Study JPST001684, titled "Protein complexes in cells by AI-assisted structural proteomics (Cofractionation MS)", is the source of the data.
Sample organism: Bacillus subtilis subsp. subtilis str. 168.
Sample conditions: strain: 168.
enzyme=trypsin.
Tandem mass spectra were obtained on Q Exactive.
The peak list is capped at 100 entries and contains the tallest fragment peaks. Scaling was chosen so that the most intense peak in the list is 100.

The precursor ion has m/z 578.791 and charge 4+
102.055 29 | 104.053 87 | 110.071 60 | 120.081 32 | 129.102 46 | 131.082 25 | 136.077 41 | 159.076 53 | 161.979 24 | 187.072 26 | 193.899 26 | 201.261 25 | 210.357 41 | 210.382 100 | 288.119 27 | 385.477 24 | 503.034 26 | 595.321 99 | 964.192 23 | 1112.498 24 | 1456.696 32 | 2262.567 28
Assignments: 595.321 y5, 104.053 imm(M), 110.071 imm(H), 159.076 b2, 129.102 y1-H2O, 102.055 imm(E), 288.119 b3, 187.072 internal-GE, 131.082 a2, 1112.498 y10
Candidate: TGEVQTLTEKIEEAGMPDHVK - tentative
Neutral mass: 2311.135 Da